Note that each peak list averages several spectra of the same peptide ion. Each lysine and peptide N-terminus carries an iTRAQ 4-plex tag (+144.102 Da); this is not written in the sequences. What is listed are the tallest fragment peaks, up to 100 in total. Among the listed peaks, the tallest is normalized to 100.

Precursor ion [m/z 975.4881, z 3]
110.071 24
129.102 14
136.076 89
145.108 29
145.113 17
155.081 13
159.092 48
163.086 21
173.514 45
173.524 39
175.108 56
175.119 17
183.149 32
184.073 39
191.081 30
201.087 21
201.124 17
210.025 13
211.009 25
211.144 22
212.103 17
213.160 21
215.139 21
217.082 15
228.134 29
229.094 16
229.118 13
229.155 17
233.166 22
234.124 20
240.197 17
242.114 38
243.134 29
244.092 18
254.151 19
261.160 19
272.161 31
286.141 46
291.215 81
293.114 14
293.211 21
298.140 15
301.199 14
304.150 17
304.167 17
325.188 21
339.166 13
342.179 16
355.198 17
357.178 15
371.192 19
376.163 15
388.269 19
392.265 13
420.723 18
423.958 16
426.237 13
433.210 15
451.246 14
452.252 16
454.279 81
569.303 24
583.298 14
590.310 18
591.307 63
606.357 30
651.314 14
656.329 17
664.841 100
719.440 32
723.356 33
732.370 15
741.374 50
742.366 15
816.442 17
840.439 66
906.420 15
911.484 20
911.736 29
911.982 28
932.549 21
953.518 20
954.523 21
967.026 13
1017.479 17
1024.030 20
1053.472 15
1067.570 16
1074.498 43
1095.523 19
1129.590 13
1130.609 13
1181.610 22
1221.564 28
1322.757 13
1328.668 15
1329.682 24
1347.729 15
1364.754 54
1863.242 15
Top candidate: AYFGSAVLNNFLYVFGGNNYDYK
P(correct): 99%
Lower-ranked matches: n/a
Modifications: only the fixed ones
Elemental formula: C134[13C]6H194N30[15N]2O37
Theoretical neutral mass: 2923.4425 Da
Intensity explained: 29%
Backbone bonds with an ion: 15 of 22
Peak assignments: 136.08: Imm-Y | 145.11: intact tag | 229.09: internal GGN | 291.22: y1 | 304.17: internal VFG | 342.18: internal LNN | 376.16: internal NNF | 454.28: y2 | 569.30: y3 | 583.30: b4 | 723.36: b6-H2O | 732.37: y4 | 741.37: b6 | 742.37: y11(2+) | 840.44: b7 | 953.52: b8 | 954.52: b8 M+1 | 1017.48: y7 | 1067.57: b9 | 1074.50: y8 | 1181.61: b10 | 1221.56: y9 | 1328.67: b11

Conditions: The origin of the sample is Plasmodium falciparum. Note that fragmentation was by HCD.